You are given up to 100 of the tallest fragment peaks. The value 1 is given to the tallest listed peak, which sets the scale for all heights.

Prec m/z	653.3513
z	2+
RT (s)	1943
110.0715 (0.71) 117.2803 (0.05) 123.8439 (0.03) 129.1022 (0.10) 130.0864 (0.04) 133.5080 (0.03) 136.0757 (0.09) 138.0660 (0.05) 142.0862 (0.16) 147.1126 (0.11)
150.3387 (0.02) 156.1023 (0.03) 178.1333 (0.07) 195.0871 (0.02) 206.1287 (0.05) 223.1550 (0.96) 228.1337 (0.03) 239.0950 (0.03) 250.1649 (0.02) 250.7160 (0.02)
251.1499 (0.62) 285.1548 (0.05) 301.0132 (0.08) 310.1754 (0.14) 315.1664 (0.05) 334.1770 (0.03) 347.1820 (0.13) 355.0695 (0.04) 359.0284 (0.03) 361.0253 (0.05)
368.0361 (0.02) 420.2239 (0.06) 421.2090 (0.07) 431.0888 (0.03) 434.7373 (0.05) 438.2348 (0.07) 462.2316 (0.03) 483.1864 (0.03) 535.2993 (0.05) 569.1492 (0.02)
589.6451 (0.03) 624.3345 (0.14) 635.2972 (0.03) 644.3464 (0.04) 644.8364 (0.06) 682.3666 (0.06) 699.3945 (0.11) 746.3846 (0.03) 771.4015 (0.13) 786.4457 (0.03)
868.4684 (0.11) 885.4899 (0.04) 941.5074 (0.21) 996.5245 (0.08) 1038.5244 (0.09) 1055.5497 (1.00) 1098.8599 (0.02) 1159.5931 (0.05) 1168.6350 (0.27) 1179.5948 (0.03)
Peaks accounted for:
* 147.1126 = y1
* 310.1754 = y2
* 438.2348 = y3
* 624.3345 = y4
* 771.4015 = y5
* 941.5074 = y7
* 1055.5497 = y8
* 1168.6350 = y9
* 251.1499 = b2
* 535.2993 = b5
* 682.3666 = b6
* 868.4684 = b7
* 434.7373 = b7++
* 996.5245 = b8
* 1159.5931 = b9
* 129.1022 = y1-H2O
* 130.0864 = y1-NH3
* 420.2239 = y3-H2O
* 421.2090 = y3-NH3
* 1038.5244 = y8-NH3
* 347.1820 = b3-H2O
* 223.1550 = a2
* 644.3464 = parent-H2O++
* 644.8364 = parent-NH3++
* 228.1337 = internal IN
* 285.1548 = internal ING
* 315.1664 = internal K[Carboxymethyl]Q
* 334.1770 = internal FK[Carboxymethyl]
* 462.2316 = internal FK[Carboxymethyl]Q
* 110.0715 = immonium H
* 136.0757 = immonium Y
Putative peptide: HINGLFK[Carboxymethyl]QYK 0.75
Precursor neutral mass: 1304.688 Da

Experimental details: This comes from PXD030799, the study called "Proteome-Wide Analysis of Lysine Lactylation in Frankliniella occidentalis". The sample was taken from Frankliniella sp. BIOUG14947-G11. Conditions of this sample: material: whole insect; extract: anti-lactyllysine immunoaffinity enrichment. The digesting enzyme was trypsin. MS2 spectra: HCD, acquired on Q Exactive HF.